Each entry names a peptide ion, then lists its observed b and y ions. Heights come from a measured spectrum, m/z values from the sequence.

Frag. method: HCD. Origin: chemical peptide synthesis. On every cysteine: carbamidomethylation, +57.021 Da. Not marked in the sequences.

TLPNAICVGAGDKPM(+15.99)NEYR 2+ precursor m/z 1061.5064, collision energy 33
MZ=1625.74|INT=2 [y(14)],MZ=1512.66|INT=16 [y(13)],MZ=1352.63|INT=10 [y(12)]
MZ=1253.56|INT=30 [y(11)],MZ=1196.54|INT=4 [y(10)],MZ=1125.50|INT=12 [y(9)]
MZ=1068.48|INT=2 [y(8)],MZ=1010.98|INT=2 [y(18)^2+],MZ=997.51|INT=2 [b(10)]
MZ=954.44|INT=100 [y(17)^2+],MZ=953.45|INT=20 [y(7)],MZ=905.91|INT=1 [y(16)^2+]
MZ=848.89|INT=6 [y(15)^2+],MZ=825.36|INT=23 [y(6)],MZ=813.37|INT=8 [y(14)^2+]
MZ=756.83|INT=8 [y(13)^2+],MZ=610.36|INT=4 [b(6)],MZ=581.27|INT=4 [y(4)]
MZ=497.27|INT=10 [b(5)],MZ=338.18|INT=12 [y(2)],MZ=215.14|INT=5 [b(2)]
MZ=175.12|INT=6 [y(1)]

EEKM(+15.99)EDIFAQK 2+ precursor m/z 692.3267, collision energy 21
MZ=1237.54|INT=15 [b(10)],MZ=1109.48|INT=13 [b(9)],MZ=1038.44|INT=5 [b(8)]
MZ=997.47|INT=34 [y(8)],MZ=891.38|INT=15 [b(7)],MZ=850.43|INT=20 [y(7)]
MZ=778.29|INT=34 [b(6)],MZ=721.39|INT=15 [y(6)],MZ=627.81|INT=84 [y(10)^2+]
MZ=606.36|INT=41 [y(5)],MZ=563.28|INT=100 [y(9)^2+],MZ=555.24|INT=3 [b(9)^2+]
MZ=534.22|INT=5 [b(4)],MZ=493.28|INT=31 [y(4)],MZ=387.19|INT=11 [b(3)]
MZ=346.21|INT=21 [y(3)],MZ=275.17|INT=11 [y(2)],MZ=259.09|INT=3 [b(2)]
MZ=147.11|INT=25 [y(1)]

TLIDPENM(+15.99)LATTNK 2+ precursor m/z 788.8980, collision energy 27
MZ=1362.66|INT=17 [y(12)],MZ=1249.57|INT=45 [y(11)],MZ=1134.55|INT=71 [y(10)]
MZ=1114.54|INT=2 [b(10)],MZ=1043.51|INT=2 [b(9)],MZ=1037.49|INT=4 [y(9)]
MZ=930.42|INT=2 [b(8)],MZ=908.45|INT=8 [y(8)],MZ=794.41|INT=4 [y(7)]
MZ=738.37|INT=2 [y(13)^2+],MZ=681.83|INT=10 [y(12)^2+],MZ=647.37|INT=5 [y(6)]
MZ=625.29|INT=20 [y(11)^2+],MZ=567.78|INT=97 [y(10)^2+],MZ=534.29|INT=9 [y(5)]
MZ=463.25|INT=16 [y(4)],MZ=443.25|INT=23 [b(4)],MZ=362.20|INT=9 [y(3)]
MZ=328.22|INT=13 [b(3)],MZ=261.16|INT=6 [y(2)],MZ=215.14|INT=100 [b(2)]
MZ=147.11|INT=2 [y(1)]

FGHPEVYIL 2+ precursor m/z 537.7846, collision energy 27
MZ=943.47|INT=34 [b(8)],MZ=830.38|INT=100 [b(7)],MZ=667.32|INT=23 [b(6)]
MZ=568.25|INT=4 [b(5)],MZ=415.70|INT=6 [b(7)^2+],MZ=342.16|INT=9 [b(3)]
MZ=245.19|INT=13 [y(2)],MZ=132.10|INT=30 [y(1)]

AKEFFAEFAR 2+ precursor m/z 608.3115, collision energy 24
MZ=1041.50|INT=2 [b(9)],MZ=1016.48|INT=100 [y(8)],MZ=887.44|INT=55 [y(7)]
MZ=823.40|INT=3 [b(7)],MZ=740.37|INT=40 [y(6)],MZ=694.36|INT=5 [b(6)]
MZ=623.32|INT=11 [b(5)],MZ=593.30|INT=34 [y(5)],MZ=572.79|INT=30 [y(9)^2+]
MZ=522.27|INT=11 [y(4)],MZ=476.25|INT=14 [b(4)],MZ=393.22|INT=10 [y(3)]
MZ=329.18|INT=29 [b(3)],MZ=246.16|INT=3 [y(2)],MZ=200.14|INT=54 [b(2)]
MZ=175.12|INT=6 [y(1)]